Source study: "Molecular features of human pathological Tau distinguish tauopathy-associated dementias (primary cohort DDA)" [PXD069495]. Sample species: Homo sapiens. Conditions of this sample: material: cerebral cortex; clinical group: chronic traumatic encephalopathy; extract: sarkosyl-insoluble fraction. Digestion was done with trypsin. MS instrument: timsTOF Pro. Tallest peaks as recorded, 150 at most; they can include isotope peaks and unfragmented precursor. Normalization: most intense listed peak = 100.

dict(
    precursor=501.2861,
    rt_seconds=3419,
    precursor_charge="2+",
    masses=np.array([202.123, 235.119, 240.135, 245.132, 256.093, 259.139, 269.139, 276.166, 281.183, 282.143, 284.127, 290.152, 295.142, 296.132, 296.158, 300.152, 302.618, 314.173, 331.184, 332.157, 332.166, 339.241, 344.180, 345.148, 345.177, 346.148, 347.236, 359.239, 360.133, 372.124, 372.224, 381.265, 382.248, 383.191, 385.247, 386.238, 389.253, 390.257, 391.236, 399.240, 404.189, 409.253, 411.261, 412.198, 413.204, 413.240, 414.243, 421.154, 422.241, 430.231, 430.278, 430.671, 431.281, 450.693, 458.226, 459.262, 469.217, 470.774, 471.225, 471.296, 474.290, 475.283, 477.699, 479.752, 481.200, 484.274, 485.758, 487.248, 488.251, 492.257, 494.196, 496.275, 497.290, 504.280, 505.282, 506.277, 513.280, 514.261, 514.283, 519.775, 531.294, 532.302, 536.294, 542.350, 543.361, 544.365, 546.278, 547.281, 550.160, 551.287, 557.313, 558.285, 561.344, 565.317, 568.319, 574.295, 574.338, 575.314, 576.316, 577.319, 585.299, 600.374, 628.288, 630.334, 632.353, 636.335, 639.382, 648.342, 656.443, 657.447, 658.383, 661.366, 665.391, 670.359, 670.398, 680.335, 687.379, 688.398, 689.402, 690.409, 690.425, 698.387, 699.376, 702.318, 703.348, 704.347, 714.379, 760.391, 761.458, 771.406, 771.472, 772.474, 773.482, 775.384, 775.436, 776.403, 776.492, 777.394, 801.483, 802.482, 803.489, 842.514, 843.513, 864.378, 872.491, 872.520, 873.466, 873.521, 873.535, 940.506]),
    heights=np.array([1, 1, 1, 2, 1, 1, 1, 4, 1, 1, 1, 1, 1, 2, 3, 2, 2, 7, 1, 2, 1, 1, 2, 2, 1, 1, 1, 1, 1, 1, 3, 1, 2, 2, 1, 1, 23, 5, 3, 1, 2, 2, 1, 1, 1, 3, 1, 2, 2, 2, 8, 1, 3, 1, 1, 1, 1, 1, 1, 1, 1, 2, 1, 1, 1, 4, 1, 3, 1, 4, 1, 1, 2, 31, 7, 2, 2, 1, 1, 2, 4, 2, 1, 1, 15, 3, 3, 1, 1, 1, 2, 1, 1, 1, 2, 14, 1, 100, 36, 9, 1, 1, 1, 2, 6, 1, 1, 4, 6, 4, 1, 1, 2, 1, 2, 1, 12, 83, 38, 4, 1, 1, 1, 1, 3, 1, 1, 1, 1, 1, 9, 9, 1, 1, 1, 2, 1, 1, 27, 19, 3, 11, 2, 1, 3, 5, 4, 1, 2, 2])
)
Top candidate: EALLADLTR
Confidence: 0.99
Could also be: nothing close
Elemental formula: C43H76N12O15 | Theoretical neutral mass: 1000.5553 Da | Precursor error: +2.3 ppm | Intensity explained: 60% | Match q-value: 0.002 | Protein match: Serine/threonine-protein kinase DCLK1 (DCLK1, O15075) | Protein positions: 85-93 | Protein's organism: Homo sapiens | Observed mass: 1000.558 Da | Peptide ends: one end was not made by the enzyme | Order not shown by the fragments: T8-R9
Annotation: 259.14 y2-NH3; 276.17 y2; 296.16 b3-H2O; 314.17 b3; 372.22 y3-NH3; 389.25 y3; 390.26 y3 isotope; 413.24 LLAD internal; 414.24 LLAD internal isotope; 487.25 y4-NH3; 488.25 y4-NH3 isotope; 504.28 y4; 505.28 y4 isotope; 558.29 y5-NH3; 575.31 y5; 576.32 y5 isotope; 577.32 y5 2nd isotope; 688.40 y6; 689.40 y6 isotope; 690.41 y6 2nd isotope; 801.48 y7; 802.48 y7 isotope; 803.49 y7 2nd isotope; 872.52 y8; 873.52 y8 isotope